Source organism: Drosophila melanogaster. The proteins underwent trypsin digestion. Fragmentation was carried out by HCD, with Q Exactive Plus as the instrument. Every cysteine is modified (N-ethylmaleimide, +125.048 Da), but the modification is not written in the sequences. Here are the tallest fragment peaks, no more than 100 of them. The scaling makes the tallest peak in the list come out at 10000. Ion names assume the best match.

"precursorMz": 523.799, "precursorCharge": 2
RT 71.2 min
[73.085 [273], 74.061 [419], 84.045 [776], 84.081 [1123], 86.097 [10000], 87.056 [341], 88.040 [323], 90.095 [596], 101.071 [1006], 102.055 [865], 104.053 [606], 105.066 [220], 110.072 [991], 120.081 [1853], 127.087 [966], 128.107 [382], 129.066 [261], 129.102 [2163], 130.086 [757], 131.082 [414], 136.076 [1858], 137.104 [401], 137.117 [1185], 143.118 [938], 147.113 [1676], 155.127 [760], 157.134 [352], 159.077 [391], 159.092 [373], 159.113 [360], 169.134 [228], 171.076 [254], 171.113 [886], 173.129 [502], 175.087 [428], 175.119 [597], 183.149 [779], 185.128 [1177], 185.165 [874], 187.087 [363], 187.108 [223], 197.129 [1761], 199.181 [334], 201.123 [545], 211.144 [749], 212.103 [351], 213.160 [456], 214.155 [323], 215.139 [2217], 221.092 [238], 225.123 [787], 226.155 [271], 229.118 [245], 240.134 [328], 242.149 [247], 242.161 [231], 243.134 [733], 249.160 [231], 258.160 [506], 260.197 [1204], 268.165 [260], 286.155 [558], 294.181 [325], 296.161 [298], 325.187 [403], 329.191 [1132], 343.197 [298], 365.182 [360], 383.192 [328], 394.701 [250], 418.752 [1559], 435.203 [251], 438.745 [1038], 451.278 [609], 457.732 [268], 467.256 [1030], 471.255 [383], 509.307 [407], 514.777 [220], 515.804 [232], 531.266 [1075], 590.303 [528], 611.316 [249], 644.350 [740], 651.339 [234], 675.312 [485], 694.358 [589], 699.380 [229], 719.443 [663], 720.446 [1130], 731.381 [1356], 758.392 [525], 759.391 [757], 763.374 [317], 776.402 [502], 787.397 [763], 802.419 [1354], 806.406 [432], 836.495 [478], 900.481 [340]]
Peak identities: 147.113 is y1 | 260.197 is y2 | 651.339 is y5 | 438.745 is y7^2 | 467.256 is y8^2 | 171.113 is b2 | 268.165 is b3 | 787.397 is b7 | 900.481 is b8 | 129.102 is y1-H2O | 130.086 is y1-NH3 | 143.118 is a2 | 84.045 is Imm-E-H2O | 84.081 is Imm-K-NH3 | 86.097 is Imm-L/I | 88.040 is Imm-D | 102.055 is Imm-E | 120.081 is Imm-F
Possible identities:
  LGPKDFELK (confident, 98%)
Mods: none
Monoisotopic mass: 1045.5808 Da
Bond coverage: 6 of 8
Observed mass: 1045.583 Da
Order taken from the database: D5-E7